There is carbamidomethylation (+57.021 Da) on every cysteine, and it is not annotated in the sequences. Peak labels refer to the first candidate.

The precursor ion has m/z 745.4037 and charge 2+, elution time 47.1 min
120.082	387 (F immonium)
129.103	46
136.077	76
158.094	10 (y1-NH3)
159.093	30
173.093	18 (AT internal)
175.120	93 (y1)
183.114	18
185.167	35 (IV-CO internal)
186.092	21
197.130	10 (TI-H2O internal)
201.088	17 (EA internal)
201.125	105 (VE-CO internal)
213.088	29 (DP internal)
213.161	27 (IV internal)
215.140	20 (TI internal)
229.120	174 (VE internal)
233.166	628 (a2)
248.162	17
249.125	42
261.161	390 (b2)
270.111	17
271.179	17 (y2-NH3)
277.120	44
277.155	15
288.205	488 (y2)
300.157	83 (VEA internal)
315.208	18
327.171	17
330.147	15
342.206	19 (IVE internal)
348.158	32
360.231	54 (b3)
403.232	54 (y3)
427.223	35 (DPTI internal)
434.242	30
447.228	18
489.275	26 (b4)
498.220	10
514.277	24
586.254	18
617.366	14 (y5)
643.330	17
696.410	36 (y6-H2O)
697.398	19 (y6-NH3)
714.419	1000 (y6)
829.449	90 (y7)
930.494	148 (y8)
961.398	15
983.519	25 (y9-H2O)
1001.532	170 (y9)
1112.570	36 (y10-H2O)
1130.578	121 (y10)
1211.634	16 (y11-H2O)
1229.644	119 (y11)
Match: FIVEATDPTIDLR (almost certain)
Calculated mass: 1488.7824 Da | Precursor mass error: +7.0 ppm | Matched intensity: 89% | Backbone bonds with an ion: 10 of 12 | From protein: Cadherin-5 (CDH5, P33151) | Neutral mass: 1488.793 Da

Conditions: Sample organism: Homo sapiens. Acquired with HCD fragmentation.